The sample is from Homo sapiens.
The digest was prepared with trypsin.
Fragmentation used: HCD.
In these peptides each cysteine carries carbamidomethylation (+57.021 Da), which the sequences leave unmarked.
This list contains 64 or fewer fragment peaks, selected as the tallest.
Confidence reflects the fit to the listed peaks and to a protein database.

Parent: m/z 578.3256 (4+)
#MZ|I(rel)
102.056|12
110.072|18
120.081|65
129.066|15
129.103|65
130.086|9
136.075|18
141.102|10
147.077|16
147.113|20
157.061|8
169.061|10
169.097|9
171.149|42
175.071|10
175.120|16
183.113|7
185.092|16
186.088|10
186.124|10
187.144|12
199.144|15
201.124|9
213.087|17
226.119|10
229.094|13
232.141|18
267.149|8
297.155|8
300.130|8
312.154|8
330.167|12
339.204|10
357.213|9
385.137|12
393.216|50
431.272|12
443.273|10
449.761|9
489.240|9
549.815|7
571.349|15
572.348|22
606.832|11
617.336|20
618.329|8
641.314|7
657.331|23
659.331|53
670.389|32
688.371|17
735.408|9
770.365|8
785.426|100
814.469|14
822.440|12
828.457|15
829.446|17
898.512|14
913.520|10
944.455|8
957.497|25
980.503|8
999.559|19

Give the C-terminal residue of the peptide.
Residue: lysine (K).

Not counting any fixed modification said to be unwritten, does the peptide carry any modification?
The answer is no.

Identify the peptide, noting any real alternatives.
{"DKLKSELVANNVTLPAGEQRK": "secure"}

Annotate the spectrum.
| m/z | ion |
|---|---|
| 102.056 | imm(E) |
| 129.103 | y1-H2O |
| 130.086 | y1-NH3 |
| 147.113 | y1 |
| 226.119 | b2-H2O |
| 300.130 | int. ANN |
| 312.154 | int. SEL-H2O |
| 330.167 | int. SEL |
| 339.204 | b3-H2O |
| 357.213 | b3 |
| 393.216 | y7++ |
| 431.272 | y3 |
| 449.761 | y8++ |
| 549.815 | b10++ |
| 606.832 | b11++ |
| 617.336 | y5 |
| 688.371 | y6 |
| 785.426 | y7 |
| 814.469 | b7 |
| 898.512 | y8 |
| 999.559 | y9 |

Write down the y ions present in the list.
y1, y3, y5, y6, y7, y8 and y9.

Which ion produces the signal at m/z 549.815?
The ion observed at m/z 549.815 is b10++. It represents the first 10 residues (DKLKSELVAN), charge 2+.